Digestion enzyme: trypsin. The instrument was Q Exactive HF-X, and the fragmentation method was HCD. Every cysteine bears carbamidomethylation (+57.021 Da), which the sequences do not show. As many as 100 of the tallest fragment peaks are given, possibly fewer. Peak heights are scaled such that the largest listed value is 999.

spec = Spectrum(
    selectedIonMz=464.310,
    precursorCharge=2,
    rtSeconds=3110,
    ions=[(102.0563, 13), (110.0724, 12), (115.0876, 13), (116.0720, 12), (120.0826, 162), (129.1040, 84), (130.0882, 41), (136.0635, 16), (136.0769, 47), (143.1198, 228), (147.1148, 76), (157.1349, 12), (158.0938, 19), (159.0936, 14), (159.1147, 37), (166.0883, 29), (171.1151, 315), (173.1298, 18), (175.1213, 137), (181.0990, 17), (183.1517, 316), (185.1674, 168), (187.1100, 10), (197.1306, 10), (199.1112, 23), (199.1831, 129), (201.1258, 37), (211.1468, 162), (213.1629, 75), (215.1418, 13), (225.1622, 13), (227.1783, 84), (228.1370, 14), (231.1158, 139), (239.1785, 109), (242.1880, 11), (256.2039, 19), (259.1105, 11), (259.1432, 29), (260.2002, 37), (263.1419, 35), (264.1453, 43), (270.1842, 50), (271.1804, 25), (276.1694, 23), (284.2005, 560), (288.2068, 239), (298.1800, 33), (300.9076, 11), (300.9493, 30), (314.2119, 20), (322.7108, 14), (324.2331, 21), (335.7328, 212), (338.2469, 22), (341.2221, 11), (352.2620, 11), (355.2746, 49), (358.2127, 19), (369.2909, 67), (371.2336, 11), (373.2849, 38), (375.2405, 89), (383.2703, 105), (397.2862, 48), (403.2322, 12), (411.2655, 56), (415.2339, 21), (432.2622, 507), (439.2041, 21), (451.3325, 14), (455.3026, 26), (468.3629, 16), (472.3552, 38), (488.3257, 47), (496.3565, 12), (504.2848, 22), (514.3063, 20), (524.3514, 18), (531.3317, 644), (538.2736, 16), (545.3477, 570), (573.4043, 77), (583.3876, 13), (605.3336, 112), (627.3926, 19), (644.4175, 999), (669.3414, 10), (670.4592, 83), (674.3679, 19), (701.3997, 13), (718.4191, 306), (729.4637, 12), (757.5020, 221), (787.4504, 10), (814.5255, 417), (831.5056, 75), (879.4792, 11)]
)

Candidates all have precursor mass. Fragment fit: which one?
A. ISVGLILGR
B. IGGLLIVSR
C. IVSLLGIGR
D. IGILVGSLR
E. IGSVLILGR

IGILVGSLR, labeled D.

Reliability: 0.99
Annotated peaks: [(143.1198, "a2"), (158.0938, "y1-17"), (171.1151, "b2"), (173.1298, "int(SL-28)"), (175.1213, "y1"), (185.1674, "int(LV-28)"), (199.1831, "int(IL-28)"), (201.1258, "int(SL)"), (213.1629, "int(LV)"), (227.1783, "int(IL)"), (256.2039, "a3"), (270.1842, "int(LVG)"), (271.1804, "y2-17"), (284.2005, "b3"), (288.2068, "y2"), (322.7108, "y6^2"), (358.2127, "y3-17"), (369.2909, "a4"), (375.2405, "y3"), (383.2703, "int(GILV)"), (397.2862, "b4"), (415.2339, "y4-17"), (432.2622, "y4"), (455.3026, "p-18^2"), (468.3629, "a5"), (496.3565, "b5"), (514.3063, "y5-17"), (531.3317, "y5"), (627.3926, "y6-17"), (644.4175, "y6"), (757.5020, "y7"), (814.5255, "y8")]